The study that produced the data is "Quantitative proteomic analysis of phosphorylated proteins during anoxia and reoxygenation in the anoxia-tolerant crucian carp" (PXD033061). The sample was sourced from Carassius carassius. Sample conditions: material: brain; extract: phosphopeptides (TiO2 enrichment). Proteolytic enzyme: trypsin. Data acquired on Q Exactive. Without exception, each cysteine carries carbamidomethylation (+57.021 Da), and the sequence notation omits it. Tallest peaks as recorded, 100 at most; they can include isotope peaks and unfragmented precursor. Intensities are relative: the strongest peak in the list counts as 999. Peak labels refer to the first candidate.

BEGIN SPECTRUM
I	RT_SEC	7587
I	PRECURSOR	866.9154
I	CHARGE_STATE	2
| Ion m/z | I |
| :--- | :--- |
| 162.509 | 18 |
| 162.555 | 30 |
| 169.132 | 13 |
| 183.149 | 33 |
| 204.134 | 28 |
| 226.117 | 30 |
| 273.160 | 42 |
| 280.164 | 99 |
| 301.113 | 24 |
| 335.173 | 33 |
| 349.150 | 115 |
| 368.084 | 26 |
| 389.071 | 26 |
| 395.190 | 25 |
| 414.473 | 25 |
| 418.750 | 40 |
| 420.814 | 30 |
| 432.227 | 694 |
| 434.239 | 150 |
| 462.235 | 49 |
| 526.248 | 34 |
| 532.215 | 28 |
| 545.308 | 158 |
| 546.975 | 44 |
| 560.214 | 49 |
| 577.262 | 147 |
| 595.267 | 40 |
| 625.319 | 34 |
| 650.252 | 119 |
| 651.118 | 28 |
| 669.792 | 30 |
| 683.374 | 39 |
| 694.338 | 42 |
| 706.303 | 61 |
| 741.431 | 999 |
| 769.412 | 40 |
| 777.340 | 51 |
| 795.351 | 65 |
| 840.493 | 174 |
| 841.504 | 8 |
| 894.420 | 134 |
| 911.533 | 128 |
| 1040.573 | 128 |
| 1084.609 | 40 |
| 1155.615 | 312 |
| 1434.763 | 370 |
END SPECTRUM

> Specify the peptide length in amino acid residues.
The peptide has 16 residues.

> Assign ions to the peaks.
{"204.134": "y2", "335.173": "y3", "368.084": "b3", "432.227": "y4", "526.248": "internal-PIDEA", "545.308": "y5", "560.214": "b5-H2O", "595.267": "b6-H3PO4", "625.319": "internal-PIDEAV", "683.374": "y13^2", "741.431": "y7", "795.351": "b8-H3PO4", "840.493": "y8", "894.420": "b9-H3PO4", "911.533": "y9", "1040.573": "y10", "1155.615": "y11", "1434.763": "y14-H3PO4"}

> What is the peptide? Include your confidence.
EAS[+79.9663]PIDEAVPVLPMGK
ID confidence: very high

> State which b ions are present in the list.
b3.

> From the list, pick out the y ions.
y2, y3, y4, y5, y7, y8, y9, y10, y11 and y13.

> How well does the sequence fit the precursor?
The deviation from the calculated m/z of 866.9150 is +0.5 ppm.

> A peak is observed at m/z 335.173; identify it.
That peak, m/z 335.173, is y3: the last 3 residues (MGK), charge 1+.